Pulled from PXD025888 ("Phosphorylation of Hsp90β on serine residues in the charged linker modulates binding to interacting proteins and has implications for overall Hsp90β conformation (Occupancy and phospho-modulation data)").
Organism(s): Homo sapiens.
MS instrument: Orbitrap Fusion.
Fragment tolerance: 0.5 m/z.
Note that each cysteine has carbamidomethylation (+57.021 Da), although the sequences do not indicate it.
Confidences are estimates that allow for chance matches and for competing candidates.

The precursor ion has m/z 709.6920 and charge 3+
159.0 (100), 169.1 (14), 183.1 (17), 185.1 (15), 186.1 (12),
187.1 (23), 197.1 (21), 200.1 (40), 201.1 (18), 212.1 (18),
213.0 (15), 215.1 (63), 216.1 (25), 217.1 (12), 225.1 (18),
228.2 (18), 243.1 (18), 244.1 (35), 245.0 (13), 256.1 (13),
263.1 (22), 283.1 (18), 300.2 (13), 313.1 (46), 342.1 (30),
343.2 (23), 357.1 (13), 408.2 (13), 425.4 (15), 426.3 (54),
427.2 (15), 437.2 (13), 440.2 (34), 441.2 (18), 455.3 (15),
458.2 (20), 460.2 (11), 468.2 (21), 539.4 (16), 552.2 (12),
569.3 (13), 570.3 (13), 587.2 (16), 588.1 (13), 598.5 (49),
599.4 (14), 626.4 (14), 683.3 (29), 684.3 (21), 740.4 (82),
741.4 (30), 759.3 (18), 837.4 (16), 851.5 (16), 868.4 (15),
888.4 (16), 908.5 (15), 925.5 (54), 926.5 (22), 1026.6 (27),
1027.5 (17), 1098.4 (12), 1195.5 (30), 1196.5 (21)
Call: EIGWTDVGGWTGQGGSILGTK[Label:13C(6)15N(2)], probability 99%
Molecular formula: C88[13C]6H143N23[15N]2O31
Precursor mass error: +0.8 ppm
Matched intensity: 49%
Backbone bonds with an ion: 13 of 20
Source protein: ATP-dependent 6-phosphofructokinase, platelet type (PFKP, Q01813)
Residues: 460-480
Taxon: Homo sapiens
Neutral mass: 2126.054 Da
What each peak is: 159.0 -> imm W, 215.1 -> a2, 225.1 -> b2-H2O, 243.1 -> b2, 256.1 -> y2, 300.2 -> b3, 313.1 -> y3, 342.1 -> y7²⁺, 426.3 -> y4, 427.2 -> y4 iso1, 468.2 -> b4-H2O, 539.4 -> y5, 569.3 -> b5-H2O, 587.2 -> b5, 626.4 -> y6, 683.3 -> y7, 740.4 -> y8, 741.4 -> y8 iso1, 851.5 -> b17²⁺ or y9-NH3, 868.4 -> y9, 925.5 -> y10, 926.5 -> y10 iso1, 1026.6 -> y11, 1027.5 -> y11 iso1